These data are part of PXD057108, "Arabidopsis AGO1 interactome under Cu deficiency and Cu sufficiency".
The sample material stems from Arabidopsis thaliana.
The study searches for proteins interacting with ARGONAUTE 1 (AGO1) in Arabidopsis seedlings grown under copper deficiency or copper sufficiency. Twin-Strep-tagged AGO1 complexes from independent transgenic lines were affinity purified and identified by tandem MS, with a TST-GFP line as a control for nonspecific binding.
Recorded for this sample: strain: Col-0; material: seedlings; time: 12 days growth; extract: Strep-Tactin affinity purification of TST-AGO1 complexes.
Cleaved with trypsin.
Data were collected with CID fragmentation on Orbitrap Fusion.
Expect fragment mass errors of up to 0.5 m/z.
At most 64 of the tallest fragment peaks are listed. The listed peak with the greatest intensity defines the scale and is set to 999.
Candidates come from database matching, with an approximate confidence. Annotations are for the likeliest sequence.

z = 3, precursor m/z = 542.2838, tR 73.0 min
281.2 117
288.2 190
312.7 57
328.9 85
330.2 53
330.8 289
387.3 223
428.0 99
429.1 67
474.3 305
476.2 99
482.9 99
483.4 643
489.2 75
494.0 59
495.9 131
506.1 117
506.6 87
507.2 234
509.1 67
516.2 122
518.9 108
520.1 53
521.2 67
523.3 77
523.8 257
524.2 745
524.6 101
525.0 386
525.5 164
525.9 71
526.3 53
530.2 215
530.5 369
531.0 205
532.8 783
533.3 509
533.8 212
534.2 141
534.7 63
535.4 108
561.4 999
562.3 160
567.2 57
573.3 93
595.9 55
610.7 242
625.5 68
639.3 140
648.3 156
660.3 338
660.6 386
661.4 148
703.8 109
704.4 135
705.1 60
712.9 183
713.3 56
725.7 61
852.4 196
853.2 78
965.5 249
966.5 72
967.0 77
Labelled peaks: 561.4 [y5], 532.8 [b10++], 483.4 [b9++], 660.3 [y6], 474.3 [y4], 330.8 [y6++], 523.8 [b10-H2O++], 965.5 [b9], 852.4 [b8], 288.2 [y2], 712.9 [y13++], 562.3 [y5 iso1], 648.3 [y12++], 516.2 [b5-H2O], 281.2 [y5++], 853.2 [b8 iso1], 966.5 [b9 iso1], 330.2 [b3]
Likeliest peptide: AEEGFFNGLVSSVIR
Estimated confidence: 0.99
Mods: none
Chemical formula: C73H113N19O23
Calculated monoisotopic mass: 1623.8257 Da
Precursor mass error: +2.4 ppm
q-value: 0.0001
Precursor neutral mass: 1623.830 Da
Order not fixed by the main ion series: A1-E2, G4-G8, S12-V13, I14-R15